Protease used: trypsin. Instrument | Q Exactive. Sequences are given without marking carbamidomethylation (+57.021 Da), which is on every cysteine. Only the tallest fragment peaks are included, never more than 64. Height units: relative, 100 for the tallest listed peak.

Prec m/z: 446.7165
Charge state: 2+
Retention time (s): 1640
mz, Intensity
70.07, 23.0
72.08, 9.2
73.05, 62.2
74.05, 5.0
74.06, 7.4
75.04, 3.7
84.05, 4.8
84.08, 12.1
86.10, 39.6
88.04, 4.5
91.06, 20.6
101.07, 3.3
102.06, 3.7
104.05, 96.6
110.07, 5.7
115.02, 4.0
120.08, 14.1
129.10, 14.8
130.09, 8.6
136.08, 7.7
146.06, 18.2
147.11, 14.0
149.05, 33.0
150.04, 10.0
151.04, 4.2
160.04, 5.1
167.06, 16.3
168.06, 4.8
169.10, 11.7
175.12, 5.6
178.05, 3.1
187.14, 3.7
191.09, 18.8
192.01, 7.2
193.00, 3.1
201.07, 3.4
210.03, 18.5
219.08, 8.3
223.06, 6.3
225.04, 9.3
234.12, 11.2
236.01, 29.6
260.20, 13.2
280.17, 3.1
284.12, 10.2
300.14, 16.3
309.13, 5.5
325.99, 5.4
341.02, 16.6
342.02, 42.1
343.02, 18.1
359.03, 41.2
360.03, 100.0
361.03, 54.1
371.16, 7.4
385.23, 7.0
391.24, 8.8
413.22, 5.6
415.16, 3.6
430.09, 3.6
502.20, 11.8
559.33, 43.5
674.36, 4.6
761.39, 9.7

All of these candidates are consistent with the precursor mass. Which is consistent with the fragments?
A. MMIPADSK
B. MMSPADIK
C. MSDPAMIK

MSDPAMIK, choice C.

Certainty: 0.99
Assignments:
147.11	y1
260.20	y2
391.24	y3
559.33	y5
280.17	y5++
674.36	y6
761.39	y7
219.08	b2
502.20	b5
129.10	y1-H2O
130.09	y1-NH3
201.07	b2-H2O
191.09	a2
284.12	int DPA
300.14	int PAM
371.16	int SDPA
413.22	int PAMI
415.16	int DPAM
70.07	P immonium
84.08	K-NH3 immonium
86.10	L/I immonium
88.04	D immonium
104.05	M immonium